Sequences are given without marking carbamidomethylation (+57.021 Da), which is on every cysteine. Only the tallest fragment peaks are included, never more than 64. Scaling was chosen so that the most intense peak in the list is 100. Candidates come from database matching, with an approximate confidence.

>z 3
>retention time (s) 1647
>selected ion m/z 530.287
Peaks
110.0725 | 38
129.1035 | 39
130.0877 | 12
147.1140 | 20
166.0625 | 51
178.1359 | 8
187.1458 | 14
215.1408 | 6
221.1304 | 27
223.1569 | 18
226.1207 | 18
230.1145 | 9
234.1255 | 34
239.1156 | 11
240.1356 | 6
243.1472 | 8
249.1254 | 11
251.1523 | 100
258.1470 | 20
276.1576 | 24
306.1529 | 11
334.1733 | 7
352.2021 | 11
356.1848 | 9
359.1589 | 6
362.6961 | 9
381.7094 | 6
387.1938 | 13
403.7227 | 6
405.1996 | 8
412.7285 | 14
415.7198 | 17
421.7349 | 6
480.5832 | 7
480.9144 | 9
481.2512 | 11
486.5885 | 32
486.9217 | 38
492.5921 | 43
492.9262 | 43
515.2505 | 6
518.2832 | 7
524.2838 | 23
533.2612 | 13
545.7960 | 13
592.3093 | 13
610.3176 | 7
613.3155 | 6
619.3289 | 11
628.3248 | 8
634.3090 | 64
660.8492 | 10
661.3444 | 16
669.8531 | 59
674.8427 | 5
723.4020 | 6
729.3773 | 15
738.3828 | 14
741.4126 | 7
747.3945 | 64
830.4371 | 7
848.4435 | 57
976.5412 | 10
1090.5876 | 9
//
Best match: IHTFNKTLTQEEK
Estimated probability: 0.99
Alternative assignments: nothing close
Formula: C70H113N19O23
Bonds covered: 12 of 12
Protein match: tRNA (guanine(10)-N(2))-methyltransferase TRMT11 (TRMT11, Q7Z4G4)
Precursor neutral mass: 1587.839 Da
Order not shown by the fragments: none
Peaks accounted for:
b(2)	251.1523
y(6)	747.3945
y(5)	634.3090
y(11)(2+)	669.8531
y(7)	848.4435
y(12)(3+) isotope	492.9262
y(12)(3+)	492.5921
y(1)-18	129.1035
H immonium	110.0725
int TF-28	221.1304
y(2)	276.1576
precursor-18(3+)	524.2838
y(2)-18	258.1470
y(1)	147.1140
a(2)	223.1569
y(7)-18(2+)	415.7198
y(11)-17(2+)	661.3444
y(6)-18	729.3773
y(12)(2+)	738.3828
int TL-28	187.1458
b(7)-18(2+)	412.7285
y(3)-18	387.1938
y(9)(2+)	545.7960
y(4)	533.2612
y(1)-17	130.0877
b(3)	352.2021
y(10)(2+)	619.3289
int TF	249.1254
int HT	239.1156
y(11)-18(2+)	660.8492
y(8)	976.5412
y(9)	1090.5876
int TQ	230.1145
b(6)-17(2+)	362.6961
y(3)	405.1996
int NK	243.1472
y(7)-18	830.4371
b(6)	741.4126
y(10)-18(2+)	610.3176
b(7)(2+)	421.7349
y(4)-18	515.2505
int TL	215.1408
b(6)-18	723.4020
b(5)	613.3155
int TQE	359.1589

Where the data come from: The sample analysed here came from Homo sapiens. Cleaved with trypsin. The peptide ions were fragmented by HCD.